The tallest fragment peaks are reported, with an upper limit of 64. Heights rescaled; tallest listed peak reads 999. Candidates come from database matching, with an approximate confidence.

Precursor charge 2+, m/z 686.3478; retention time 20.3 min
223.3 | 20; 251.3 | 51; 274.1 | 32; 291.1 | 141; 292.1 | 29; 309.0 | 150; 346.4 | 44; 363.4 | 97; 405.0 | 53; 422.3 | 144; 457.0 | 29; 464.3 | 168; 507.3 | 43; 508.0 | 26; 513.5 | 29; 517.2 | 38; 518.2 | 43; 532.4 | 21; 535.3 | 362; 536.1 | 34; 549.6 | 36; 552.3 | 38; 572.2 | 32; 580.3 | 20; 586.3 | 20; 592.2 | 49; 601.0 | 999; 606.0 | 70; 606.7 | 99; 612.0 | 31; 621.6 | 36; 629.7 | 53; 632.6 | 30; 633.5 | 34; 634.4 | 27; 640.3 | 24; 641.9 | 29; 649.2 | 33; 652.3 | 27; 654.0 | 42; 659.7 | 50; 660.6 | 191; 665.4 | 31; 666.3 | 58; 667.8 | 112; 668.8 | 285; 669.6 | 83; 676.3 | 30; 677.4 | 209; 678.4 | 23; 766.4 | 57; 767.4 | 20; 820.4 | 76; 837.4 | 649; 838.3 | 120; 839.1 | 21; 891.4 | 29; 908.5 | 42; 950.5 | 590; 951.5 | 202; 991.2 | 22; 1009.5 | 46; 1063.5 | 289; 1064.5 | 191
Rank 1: NGHLLC(+57.02)AAATSTR
Confidence: almost certain
Modified residues: carbamidomethylation on C6
Molecular formula: C55H94N20O19S
Precursor error: +6.2 ppm
Matched intensity: 65%
Backbone bonds with an ion: 7 of 12
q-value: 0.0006
Protein match: Inosine-5'-monophosphate dehydrogenase (P50098)
Location: 235-247
Organism: Trypanosoma brucei
Explained peaks: y11²⁺ = 601.0; y8 = 837.4; y9 = 950.5; y5 or b5 = 535.3; y10 = 1063.5; y9 isotope = 951.5; y10 isotope = 1064.5; y4 = 464.3; b3 = 309.0; b4 = 422.3; b3-H2O = 291.1; y8 isotope = 838.3; y3 = 363.4; b7 = 766.4; b10 = 1009.5; a5 = 507.3; b9 = 908.5; b9-NH3 = 891.4; b7 isotope = 767.4

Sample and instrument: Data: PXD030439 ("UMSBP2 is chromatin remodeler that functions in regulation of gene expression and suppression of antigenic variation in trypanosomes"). In terms of species, the sample is from Trypanosoma brucei. Recorded for this sample: material: cell lysate; treatment: affinity pull-down with TbUMSBP2 bait; extract: high-salt eluate, SDS-PAGE gel band, tryptic digest. The digestion used trypsin. The spectra come from LTQ Orbitrap, and fragmentation was by CID. Fragment m/z values are accurate only to about 0.5.